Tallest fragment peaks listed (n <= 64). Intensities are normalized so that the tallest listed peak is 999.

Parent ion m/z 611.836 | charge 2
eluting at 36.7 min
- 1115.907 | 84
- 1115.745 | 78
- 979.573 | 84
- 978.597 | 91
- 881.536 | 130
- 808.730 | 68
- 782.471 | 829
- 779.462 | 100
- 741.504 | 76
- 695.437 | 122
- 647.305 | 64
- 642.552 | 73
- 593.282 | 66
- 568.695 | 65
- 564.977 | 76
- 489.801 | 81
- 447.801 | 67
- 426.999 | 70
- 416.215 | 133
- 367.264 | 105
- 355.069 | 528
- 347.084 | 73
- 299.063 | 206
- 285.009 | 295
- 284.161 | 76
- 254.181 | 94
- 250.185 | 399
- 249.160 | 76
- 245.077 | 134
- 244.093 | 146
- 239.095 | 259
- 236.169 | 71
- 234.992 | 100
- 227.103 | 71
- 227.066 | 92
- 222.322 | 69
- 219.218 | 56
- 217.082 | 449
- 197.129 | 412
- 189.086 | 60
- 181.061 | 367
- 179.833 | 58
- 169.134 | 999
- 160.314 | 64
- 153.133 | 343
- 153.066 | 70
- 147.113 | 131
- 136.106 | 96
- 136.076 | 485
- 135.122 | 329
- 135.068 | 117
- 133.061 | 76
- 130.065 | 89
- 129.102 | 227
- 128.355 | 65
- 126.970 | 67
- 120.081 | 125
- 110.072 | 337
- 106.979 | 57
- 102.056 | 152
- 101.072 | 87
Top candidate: DEPVSTNLLTK[+6.0201]
Probability: 0.99
Elemental formula: C46[13C]6H89N13O20
Matched intensity: 32%
Bond coverage: 7 of 10
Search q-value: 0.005
Measured neutral mass: 1221.657 Da
Fragment assignments:
m/z 102.056: imm. E
m/z 135.122: y1-H2O
m/z 136.106: y1-NH3
m/z 153.133: y1
m/z 217.082: a2
m/z 227.066: b2-H2O
m/z 236.169: y2-H2O
m/z 245.077: b2
m/z 254.181: y2
m/z 284.161: int PVS
m/z 367.264: y3
m/z 416.215: int STNL
m/z 489.801: y9²⁺
m/z 695.437: y6
m/z 782.471: y7
m/z 881.536: y8
m/z 978.597: y9

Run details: This sample is of Mus musculus origin. Sample conditions: treatment: germ-free. Proteins were digested with trypsin. Fragmentation mode: HCD.